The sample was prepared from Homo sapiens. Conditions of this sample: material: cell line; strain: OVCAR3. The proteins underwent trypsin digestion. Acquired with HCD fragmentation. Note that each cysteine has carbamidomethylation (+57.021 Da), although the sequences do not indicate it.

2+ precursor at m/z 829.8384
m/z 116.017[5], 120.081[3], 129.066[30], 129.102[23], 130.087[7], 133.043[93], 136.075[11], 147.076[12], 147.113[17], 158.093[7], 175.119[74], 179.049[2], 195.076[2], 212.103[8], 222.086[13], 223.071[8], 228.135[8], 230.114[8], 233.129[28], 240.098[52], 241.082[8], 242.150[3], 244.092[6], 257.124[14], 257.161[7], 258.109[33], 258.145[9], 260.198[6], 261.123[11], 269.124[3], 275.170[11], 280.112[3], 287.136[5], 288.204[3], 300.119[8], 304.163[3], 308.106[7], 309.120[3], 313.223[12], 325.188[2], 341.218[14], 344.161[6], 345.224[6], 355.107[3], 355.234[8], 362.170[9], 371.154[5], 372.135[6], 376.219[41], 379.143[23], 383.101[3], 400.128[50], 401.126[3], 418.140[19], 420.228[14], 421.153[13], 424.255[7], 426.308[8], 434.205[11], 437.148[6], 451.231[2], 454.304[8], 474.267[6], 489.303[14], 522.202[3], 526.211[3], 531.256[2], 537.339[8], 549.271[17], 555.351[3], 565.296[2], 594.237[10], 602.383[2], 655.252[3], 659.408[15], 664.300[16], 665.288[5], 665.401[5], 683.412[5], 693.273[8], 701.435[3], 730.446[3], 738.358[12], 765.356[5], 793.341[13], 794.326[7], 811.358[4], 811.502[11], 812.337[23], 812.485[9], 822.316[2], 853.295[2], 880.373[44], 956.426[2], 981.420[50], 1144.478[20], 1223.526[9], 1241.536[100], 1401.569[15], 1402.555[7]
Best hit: EQCPYTSEDECIK
Assignment confidence: 99%
Calculated monoisotopic mass: 1657.6600 Da
Precursor error: +1.4 ppm
Bond coverage: 11 of 12
Measured neutral mass: 1657.662 Da
Stretches of unproven order: E1-Q2
Annotation:
m/z 1241.536: y10
m/z 133.043: C(cam) immonium
m/z 240.098: b2-H2O
m/z 400.128: b3-H2O
m/z 981.420: y8
m/z 880.373: y7
m/z 258.109: b2
m/z 129.102: y1-H2O
m/z 1144.478: y9
m/z 418.140: b3
m/z 549.271: y4
m/z 147.113: y1
m/z 664.300: y5
m/z 1401.569: y11
m/z 420.228: y3
m/z 793.341: y6
m/z 421.153: int(CPY)
m/z 136.075: Y immonium
m/z 362.170: int(PYT)
m/z 1223.526: y10-H2O
m/z 241.082: b2-NH3
m/z 230.114: a2
m/z 693.273: int(PYTSED)
m/z 130.087: y1-NH3
m/z 344.161: int(PYT-H2O)
m/z 260.198: y2
m/z 522.202: int(CPYT)
m/z 531.256: y4-H2O